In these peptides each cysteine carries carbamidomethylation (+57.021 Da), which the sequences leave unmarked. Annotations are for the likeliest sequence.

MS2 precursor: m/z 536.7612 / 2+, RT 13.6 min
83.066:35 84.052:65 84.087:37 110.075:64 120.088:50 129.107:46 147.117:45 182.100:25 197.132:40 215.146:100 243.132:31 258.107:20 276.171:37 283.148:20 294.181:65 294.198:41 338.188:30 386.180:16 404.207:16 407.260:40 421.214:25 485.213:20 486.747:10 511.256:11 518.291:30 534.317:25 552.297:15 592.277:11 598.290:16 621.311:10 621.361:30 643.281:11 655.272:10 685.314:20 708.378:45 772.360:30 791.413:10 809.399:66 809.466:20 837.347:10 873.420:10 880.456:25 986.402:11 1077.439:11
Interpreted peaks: y2 (338.188), y3 (485.213), y4 (598.290), y6 (772.360), y7 (873.420), y3-64 (421.214)
Possible identities:
  QATSSLM[Oxidation]YR (90%)
Mods: oxidation on M7
Chemical formula: C44H73N13O16S
Monoisotopic mass: 1071.5019 Da
Mass error: +5.5 ppm
Cleavages seen: 5 of 8
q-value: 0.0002
Protein match: Polyribonucleotide nucleotidyltransferase (pnp, Q9ZK11)
Location: 23-31
Species: Helicobacter pylori
Precursor neutral mass: 1071.508 Da

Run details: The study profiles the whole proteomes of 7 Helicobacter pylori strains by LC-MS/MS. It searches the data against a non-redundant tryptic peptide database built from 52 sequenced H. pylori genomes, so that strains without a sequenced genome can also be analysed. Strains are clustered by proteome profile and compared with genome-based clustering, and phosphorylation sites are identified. Sample details: organism: Helicobacter pylori. enzyme=trypsin.